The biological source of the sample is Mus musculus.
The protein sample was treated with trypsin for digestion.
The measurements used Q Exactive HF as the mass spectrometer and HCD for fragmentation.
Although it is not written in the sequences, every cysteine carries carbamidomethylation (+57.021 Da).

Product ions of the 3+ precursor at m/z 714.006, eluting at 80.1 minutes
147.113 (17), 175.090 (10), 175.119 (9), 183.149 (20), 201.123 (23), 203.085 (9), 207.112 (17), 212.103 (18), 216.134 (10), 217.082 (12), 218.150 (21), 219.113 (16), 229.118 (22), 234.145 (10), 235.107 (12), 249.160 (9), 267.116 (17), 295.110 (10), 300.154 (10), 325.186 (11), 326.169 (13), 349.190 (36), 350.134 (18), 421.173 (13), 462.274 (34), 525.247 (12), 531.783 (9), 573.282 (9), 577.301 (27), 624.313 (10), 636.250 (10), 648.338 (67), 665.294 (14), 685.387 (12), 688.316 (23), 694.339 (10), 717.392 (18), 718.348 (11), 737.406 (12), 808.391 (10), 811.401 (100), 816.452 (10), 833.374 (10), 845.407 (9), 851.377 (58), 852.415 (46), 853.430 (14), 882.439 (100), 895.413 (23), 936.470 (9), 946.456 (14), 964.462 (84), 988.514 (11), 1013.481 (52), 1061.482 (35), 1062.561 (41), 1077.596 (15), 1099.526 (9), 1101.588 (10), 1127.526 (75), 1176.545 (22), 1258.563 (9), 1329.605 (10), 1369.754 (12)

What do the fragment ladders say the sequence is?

The precursor appears at m/z 714.006 with charge 3+; its neutral mass is 2138.996 Da.

Series: y; read from: C-terminus; start: water plus a proton (19.018):
y1 147.113: +128.095 = K
y2 218.150: +71.037 = A
y3 349.190: +131.040 = M
y4 462.274: +113.084 = L/I
y5 577.301: +115.027 = D
y6 648.338: +71.037 = A
y7 811.401: +163.063 = Y
y8 882.439: +71.038 = A
y9 1013.481: +131.042 = M
y10 1176.545: +163.064 = Y
Final y -> MH+: 963.46 = a gap (residues unknown)

Reading the b ions from the N-terminus, with a proton (1.007) as the start:
b2 216.134: +215.127 = a gap that could be K + S
b 573.282: +357.148 = a gap (residues unknown)
b 688.316: +115.034 = D
b 851.377: +163.061 = Y
b 964.462: +113.085 = L/I
b 1127.526: +163.064 = Y
b 1258.563: +131.037 = M
b 1329.605: +71.042 = A

Partial sequence: {215.127}{357.148}DYLYMAYADLMAK. Any L could be I.

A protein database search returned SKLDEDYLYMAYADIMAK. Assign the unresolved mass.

215.127 = SK (calculated 215.127)
357.148 = LDE (calculated 357.154)
Total: 2138.990 Da calculated, 2138.996 Da from the precursor.

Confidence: 99%
Fragment matches: 147.113 (y1), 175.090 (internal MA-CO), 201.123 (y2-NH3), 203.085 (internal MA), 207.112 (internal AY-CO), 216.134 (b2), 218.150 (y2), 229.118 (internal LD), 235.107 (internal AY), 267.116 (internal YM-CO), 295.110 (internal YM), 300.154 (internal ADI), 349.190 (y3), 350.134 (internal YAD), 421.173 (internal AYAD), 462.274 (y4), 573.282 (b5), 577.301 (y5), 648.338 (y6), 688.316 (b6), 811.401 (y7), 833.374 (b7-H2O), 851.377 (b7), 882.439 (y8), 936.470 (a8), 946.456 (b8-H2O), 964.462 (b8), 1013.481 (y9), 1099.526 (a9), 1127.526 (b9), 1176.545 (y10), 1258.563 (b10), 1329.605 (b11)
Likely interfering peptide: SELKMEIDDLASNMETVSK, 3+, precursor 714.01. Ions: 217.082 (b2), 234.145 (y2), 694.339 (y6), 718.348 (b6), 808.391 (y7), 895.413 (y8), 1061.482 (b9)